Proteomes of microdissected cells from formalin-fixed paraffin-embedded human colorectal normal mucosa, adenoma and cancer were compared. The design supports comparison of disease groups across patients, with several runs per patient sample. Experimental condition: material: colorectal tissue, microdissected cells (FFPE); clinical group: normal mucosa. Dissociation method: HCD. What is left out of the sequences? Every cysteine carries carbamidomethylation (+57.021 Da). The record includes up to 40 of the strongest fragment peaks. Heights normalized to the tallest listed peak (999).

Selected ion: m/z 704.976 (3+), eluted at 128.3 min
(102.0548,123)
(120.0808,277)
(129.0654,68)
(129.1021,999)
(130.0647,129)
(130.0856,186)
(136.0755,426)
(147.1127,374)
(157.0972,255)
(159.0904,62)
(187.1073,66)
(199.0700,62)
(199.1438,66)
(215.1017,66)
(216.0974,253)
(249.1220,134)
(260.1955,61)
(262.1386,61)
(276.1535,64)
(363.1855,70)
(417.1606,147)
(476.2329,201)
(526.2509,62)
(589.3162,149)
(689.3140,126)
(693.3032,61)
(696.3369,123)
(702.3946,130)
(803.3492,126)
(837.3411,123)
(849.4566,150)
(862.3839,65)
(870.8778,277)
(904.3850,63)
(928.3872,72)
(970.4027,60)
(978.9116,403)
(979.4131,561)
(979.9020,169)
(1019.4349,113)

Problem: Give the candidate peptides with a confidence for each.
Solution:
* GVTDYRDWTDTNYYSEK - 99%

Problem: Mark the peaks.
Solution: 129.1021 [a2], 979.4131 [y15++ iso1], 136.0755 [imm. Y], 978.9116 [y15++], 147.1127 [y1], 870.8778 [y13++], 157.0972 [b2], 216.0974 [int TN], 130.0856 [y1-NH3], 689.3140 [y5], 803.3492 [y6], 102.0548 [imm. E], 1019.4349 [y8], 928.3872 [y14++], 363.1855 [y3], 276.1535 [y2], 159.0904 [imm. W], 526.2509 [y4], 970.4027 [y15-NH3++]

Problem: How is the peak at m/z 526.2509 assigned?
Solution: The signal at m/z 526.2509 corresponds to y4, namely the last 4 residues (YSEK), charge 1+.

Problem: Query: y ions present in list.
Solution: y1, y2, y3, y4, y5, y6, y8, y13, y14 and y15.